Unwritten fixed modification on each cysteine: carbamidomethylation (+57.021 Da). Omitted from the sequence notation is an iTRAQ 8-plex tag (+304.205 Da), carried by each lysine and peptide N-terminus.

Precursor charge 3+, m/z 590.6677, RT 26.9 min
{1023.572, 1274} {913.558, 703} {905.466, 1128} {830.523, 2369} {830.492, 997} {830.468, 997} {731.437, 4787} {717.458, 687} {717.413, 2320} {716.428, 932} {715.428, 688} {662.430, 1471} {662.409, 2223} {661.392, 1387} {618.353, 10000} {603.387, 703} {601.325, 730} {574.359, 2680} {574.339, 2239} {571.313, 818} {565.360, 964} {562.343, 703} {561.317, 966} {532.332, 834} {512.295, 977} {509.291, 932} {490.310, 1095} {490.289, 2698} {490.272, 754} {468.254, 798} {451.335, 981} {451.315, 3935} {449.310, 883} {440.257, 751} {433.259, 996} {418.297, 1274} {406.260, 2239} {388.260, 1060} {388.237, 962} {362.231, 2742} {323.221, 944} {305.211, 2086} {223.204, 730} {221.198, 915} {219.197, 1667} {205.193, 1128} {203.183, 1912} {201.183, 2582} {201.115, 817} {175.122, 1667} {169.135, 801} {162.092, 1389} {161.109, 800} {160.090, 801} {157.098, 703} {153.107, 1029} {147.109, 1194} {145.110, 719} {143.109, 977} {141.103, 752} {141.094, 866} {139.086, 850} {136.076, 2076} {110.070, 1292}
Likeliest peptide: GQQLVMM(ox)PNK
Est. probability: 55%
Not ruled out: GQQLVM(ox)MPNK 45%
Observed mass: 1768.981 Da
Explained peaks for the first candidate: tag ion 305.21 | b1 362.23 | y1 451.32 | b2 490.29 | y2 565.36 | b3-NH3 601.33 | b3 618.35 | y3 662.41 | b4 731.44 | b5 830.49

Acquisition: Sample organism: Felis catus. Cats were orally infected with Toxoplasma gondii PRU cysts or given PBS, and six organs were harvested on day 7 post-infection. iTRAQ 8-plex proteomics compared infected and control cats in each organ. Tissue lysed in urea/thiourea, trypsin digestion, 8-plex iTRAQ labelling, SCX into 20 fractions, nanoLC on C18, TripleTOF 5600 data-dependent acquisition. Sample details: time: 7 days post-infection. Enzymatic digestion was performed using trypsin. Instrument for these spectra: TripleTOF 5600.